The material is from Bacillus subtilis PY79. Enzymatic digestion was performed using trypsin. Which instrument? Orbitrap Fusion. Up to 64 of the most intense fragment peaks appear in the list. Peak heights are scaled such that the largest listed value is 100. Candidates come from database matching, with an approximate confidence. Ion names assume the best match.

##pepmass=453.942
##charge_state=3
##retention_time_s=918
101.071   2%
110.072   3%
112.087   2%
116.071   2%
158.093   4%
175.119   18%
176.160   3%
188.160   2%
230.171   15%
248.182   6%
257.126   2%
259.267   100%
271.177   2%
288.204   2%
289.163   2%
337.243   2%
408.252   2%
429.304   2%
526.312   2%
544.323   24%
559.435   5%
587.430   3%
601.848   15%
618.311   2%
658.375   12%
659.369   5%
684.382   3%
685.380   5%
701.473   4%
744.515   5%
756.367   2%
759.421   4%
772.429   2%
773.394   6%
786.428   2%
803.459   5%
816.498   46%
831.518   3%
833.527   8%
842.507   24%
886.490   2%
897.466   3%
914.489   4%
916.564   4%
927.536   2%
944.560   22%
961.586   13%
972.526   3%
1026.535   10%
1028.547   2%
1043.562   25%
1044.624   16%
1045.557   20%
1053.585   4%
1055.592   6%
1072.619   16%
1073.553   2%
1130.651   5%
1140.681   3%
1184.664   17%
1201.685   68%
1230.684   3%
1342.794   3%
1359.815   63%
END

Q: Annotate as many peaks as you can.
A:
175.119  y1
288.204  y2
544.323  y4
773.394  y6
587.430  b1
701.473  b2
816.498  b3
944.560  b4
1072.619  b5
158.093  y1-NH3
271.177  y2-NH3
526.312  y4-H2O
756.367  y6-NH3
927.536  b4-NH3
1055.592  b5-NH3
559.435  a1
916.564  a4
1044.624  a5
1359.815  p
101.071  immonium Q
112.087  immonium R-NH3
230.171  intact tag

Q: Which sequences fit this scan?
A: {"(+229.16)-K(+229.16)NDQQIR": 0.99}

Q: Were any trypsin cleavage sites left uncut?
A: 1 missed: after K1.

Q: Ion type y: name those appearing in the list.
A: y1, y2, y4 and y6.